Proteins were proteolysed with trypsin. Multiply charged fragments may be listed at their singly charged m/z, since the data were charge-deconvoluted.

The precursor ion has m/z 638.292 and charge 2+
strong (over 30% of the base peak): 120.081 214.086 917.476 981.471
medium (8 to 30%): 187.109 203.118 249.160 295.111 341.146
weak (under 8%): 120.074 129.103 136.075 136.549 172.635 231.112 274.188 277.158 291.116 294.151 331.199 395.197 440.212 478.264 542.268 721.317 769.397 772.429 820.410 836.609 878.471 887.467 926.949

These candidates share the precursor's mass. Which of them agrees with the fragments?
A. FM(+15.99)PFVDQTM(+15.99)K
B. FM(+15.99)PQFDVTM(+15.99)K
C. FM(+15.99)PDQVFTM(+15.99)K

FM(+15.99)PDQVFTM(+15.99)K, choice C.

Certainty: 99%
Interpreted peaks: 120.081 F immonium; 129.103 y1-H2O; 231.112 b2-CH4SO; 294.151 y2; 295.111 b2; 331.199 y3-CH4SO; 341.146 internal-PDQ; 395.197 y3; 542.268 y4; 769.397 y6; 917.476 y8-CH4SO; 981.471 y8